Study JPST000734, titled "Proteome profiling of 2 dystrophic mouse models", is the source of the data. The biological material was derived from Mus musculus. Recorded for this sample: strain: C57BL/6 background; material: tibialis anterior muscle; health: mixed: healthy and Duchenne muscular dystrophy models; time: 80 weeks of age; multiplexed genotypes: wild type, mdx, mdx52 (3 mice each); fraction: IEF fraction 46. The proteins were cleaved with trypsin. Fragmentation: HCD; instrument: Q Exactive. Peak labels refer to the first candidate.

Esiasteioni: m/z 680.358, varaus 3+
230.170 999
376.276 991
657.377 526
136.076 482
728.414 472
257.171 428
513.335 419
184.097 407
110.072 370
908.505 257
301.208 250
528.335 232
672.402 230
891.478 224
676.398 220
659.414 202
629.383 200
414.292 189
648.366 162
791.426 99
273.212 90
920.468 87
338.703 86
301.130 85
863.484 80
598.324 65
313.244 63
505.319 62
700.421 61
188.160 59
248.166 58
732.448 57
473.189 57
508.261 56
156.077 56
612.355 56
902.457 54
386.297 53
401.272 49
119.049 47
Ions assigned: immonium H at 110.07, immonium Y at 136.08, cleaved tag at 230.17, y2(2+) at 257.17, a1 at 273.21, int(YH) at 301.13, b1 at 301.21, y3(2+) at 338.70, y1 at 376.28, a2 at 386.30, b2 at 414.29, int(K[Succinyl]ED) at 473.19, y2 at 513.34, b3 at 528.34, a4 at 629.38, b4 at 657.38, y3 at 676.40, a5 at 700.42, b5 at 728.41, y4 at 791.43, a6 at 863.48, b6 at 891.48, y5-H2O at 902.46, y5 at 920.47
Peptide call: [TMT6plex]-AINEAYK[Succinyl]EDYHK[TMT6plex]
Est. probability: 0.90
Calculated monoisotopic mass: 2038.0413 Da | Explained intensity: 78% | Bonds covered: 11 of 11 | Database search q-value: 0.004 | Observed mass: 2038.052 Da